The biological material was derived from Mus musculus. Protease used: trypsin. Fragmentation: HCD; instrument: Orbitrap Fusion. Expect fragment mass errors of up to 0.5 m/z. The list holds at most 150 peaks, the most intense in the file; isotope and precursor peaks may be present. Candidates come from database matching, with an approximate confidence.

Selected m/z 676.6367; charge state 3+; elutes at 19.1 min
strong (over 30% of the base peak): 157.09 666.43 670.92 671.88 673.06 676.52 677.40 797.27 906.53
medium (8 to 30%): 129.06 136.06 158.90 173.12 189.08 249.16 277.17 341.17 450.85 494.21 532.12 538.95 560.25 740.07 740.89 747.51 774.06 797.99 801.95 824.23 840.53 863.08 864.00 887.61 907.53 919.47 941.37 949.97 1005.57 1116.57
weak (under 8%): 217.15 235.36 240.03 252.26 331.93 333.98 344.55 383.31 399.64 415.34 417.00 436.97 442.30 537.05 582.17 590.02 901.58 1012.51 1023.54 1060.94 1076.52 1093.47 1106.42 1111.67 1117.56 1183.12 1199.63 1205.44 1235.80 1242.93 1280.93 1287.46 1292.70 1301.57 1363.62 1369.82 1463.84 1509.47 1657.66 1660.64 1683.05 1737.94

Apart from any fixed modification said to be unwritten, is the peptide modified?
No, none to report.

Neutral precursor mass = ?
That works out to 2026.888 Da: (m/z − 1.00728) × 3.

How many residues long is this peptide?
The peptide is 17 residues long.

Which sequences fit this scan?
ESSMDFSKESPDKQQER
How sure: 99%
Next best: none

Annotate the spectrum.
ion	m/z
y4	560.25
y7²⁺	450.85
y8²⁺	494.21
y9	1116.57
y11²⁺	666.43
y12²⁺	740.07
y13²⁺	797.27
y15²⁺	906.53
y16²⁺	949.97
b2	217.15
y1-H2O	157.09
b4-H2O	417.00
a2	189.08
b5-H2O or y13³⁺	532.12
y14²⁺ or b15²⁺	863.08
y16-NH3²⁺ or y16-H2O²⁺	941.37
y9 isotope	1117.56

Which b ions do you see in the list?
b2.

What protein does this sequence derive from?
Unconventional myosin-IXa (Myo9a, Q8C170), residues 1222 to 1238.

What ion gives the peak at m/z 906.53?
The signal at m/z 906.53 corresponds to y15²⁺, namely the last 15 residues (SMDFSKESPDKQQER), charge 2+.

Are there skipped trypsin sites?
The enzyme failed to cut after K8 and K13, giving a count of 2.